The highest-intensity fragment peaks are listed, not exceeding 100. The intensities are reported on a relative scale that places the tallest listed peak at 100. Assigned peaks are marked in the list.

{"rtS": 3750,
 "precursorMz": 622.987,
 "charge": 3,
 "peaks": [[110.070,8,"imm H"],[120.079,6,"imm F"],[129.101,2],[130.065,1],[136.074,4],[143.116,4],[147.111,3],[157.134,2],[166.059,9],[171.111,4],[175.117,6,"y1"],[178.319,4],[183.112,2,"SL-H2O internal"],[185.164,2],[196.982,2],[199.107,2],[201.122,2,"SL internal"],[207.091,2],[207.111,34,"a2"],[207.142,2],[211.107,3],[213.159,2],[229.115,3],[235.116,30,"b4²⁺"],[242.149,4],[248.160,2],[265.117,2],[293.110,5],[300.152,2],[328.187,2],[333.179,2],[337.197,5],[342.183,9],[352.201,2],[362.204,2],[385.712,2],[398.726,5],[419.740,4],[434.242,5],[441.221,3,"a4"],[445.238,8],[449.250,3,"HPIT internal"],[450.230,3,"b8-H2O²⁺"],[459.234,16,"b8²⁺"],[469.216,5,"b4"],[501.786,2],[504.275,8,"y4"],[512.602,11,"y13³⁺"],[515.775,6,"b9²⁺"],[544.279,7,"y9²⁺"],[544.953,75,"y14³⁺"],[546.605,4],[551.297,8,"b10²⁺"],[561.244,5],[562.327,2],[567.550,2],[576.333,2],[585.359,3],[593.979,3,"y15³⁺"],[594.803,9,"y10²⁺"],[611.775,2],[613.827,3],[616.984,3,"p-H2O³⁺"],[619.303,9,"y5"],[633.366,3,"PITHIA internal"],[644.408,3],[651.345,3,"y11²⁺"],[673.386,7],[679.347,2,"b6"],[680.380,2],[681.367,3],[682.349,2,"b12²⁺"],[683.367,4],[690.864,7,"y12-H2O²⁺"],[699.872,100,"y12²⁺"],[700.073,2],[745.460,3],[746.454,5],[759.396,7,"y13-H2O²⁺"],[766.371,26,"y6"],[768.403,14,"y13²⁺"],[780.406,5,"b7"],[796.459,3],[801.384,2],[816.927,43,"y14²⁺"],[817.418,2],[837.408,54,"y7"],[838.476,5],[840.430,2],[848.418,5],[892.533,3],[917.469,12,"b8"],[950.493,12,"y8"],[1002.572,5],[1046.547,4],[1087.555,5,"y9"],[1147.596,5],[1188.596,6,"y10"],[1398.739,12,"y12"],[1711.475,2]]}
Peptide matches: {"SFPHPITHIAFDSLER": 0.99}
Chemical formula: C86H127N23O24
Theoretical neutral mass: 1865.9424 Da
Intensity explained: 74%
Cleavages seen: 13 of 15
Specificity: one end was not made by the enzyme

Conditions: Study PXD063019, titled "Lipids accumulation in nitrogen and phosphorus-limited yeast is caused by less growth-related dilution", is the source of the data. Organisms in this study: Yarrowia lipolytica and Rhodotorula toruloides. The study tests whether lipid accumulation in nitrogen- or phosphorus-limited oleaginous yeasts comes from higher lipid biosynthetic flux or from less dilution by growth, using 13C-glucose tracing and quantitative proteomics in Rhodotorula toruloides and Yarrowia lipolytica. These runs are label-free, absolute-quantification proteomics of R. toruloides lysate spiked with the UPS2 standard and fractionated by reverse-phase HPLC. Digested with trypsin. The fragmentation method was HCD.